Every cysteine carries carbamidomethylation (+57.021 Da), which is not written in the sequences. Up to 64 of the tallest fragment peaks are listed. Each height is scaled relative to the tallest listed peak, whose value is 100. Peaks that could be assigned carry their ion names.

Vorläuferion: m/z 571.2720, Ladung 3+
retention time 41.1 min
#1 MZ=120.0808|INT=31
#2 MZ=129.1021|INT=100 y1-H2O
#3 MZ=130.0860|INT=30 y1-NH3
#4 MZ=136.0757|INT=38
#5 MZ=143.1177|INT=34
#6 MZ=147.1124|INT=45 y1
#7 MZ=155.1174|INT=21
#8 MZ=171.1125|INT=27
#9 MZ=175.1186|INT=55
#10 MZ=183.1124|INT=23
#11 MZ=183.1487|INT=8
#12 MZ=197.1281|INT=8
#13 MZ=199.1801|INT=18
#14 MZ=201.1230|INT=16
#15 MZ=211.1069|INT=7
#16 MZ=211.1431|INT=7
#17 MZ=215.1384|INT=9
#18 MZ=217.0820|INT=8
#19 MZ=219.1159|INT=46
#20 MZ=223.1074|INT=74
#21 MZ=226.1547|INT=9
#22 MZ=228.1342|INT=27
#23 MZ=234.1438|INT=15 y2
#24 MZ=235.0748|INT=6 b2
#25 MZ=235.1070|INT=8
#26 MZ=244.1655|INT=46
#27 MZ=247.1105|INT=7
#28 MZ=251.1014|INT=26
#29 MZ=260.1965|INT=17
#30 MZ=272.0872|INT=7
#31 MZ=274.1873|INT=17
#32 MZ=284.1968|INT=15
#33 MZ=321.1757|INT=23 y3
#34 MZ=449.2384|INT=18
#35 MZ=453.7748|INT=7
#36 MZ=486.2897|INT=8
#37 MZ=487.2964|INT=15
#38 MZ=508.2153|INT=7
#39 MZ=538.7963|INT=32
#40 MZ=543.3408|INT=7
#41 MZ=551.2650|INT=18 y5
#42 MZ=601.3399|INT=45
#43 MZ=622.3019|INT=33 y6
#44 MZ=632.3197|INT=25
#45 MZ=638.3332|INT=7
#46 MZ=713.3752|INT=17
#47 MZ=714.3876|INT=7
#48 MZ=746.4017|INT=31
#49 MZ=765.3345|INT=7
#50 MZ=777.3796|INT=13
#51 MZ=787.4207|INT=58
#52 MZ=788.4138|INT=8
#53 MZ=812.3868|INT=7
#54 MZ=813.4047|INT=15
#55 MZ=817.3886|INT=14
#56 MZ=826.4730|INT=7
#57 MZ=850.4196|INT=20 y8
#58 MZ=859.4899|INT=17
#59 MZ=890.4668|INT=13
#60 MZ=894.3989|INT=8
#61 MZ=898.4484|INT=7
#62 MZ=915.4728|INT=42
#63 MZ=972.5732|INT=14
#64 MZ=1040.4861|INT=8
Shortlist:
1. M[Oxidation]SSDSPLKDIATESSK (0.90)
Chemical formula: C69H118N18O30S
Calculated mass: 1710.7982 Da
Bonds covered: 7 of 15
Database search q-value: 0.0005
Source protein: VWFA domain-containing protein (PANT1444_LOCUS2404, A0A7S0HAY4)
Species: Phaeocystis antarctica
Order taken from the database: M1-S2, S3-K8, D9-I10, T12-E13

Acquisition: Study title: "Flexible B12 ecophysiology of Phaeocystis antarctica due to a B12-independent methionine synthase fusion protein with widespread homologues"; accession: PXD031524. Organism of origin: Phaeocystis antarctica. Peptides were produced with trypsin as the protease. Analysis was carried out on Q Exactive.